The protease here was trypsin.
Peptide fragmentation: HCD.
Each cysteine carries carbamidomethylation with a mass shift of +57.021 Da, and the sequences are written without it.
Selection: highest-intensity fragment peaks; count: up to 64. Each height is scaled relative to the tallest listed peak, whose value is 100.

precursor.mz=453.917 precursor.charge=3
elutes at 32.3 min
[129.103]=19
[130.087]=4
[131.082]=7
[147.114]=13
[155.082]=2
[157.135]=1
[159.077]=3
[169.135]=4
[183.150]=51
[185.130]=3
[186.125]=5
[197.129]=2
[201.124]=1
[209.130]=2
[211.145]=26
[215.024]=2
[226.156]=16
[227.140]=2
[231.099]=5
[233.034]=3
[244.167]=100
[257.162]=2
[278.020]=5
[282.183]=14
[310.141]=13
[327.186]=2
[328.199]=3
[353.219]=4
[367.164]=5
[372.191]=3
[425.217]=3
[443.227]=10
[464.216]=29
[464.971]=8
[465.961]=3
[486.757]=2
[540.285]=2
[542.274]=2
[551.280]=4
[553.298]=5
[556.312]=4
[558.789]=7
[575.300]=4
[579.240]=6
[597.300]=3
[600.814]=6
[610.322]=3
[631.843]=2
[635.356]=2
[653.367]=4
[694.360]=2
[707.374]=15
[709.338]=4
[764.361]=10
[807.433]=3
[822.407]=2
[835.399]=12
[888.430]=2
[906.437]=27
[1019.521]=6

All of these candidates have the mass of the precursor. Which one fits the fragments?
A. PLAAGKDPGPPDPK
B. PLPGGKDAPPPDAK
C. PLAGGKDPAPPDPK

A, peptide PLAAGKDPGPPDPK. A count of matched b and y ions gives 15 for A, 4 for B and 9 for C.

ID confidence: almost certain, 99%
Peak assignments:
* 129.103 = y1-H2O
* 130.087 = y1-NH3
* 147.114 = y1
* 155.082 = PG internal
* 157.135 = LA-CO internal
* 183.150 = a2
* 185.130 = LA internal
* 186.125 = GK internal
* 211.145 = b2
* 226.156 = y2-H2O
* 227.140 = y2-NH3
* 244.167 = y2
* 257.162 = AGK internal
* 282.183 = b3
* 310.141 = PPD internal
* 327.186 = b7²⁺
* 328.199 = AAGK internal
* 353.219 = b4
* 367.164 = DPGP internal
* 372.191 = AGKD internal
* 464.216 = PGPPD internal
* 553.298 = y5
* 558.789 = b12²⁺
* 575.300 = y12²⁺
* 610.322 = y6
* 631.843 = y13²⁺
* 635.356 = b7-H2O
* 653.367 = b7
* 707.374 = y7
* 807.433 = b9
* 822.407 = y8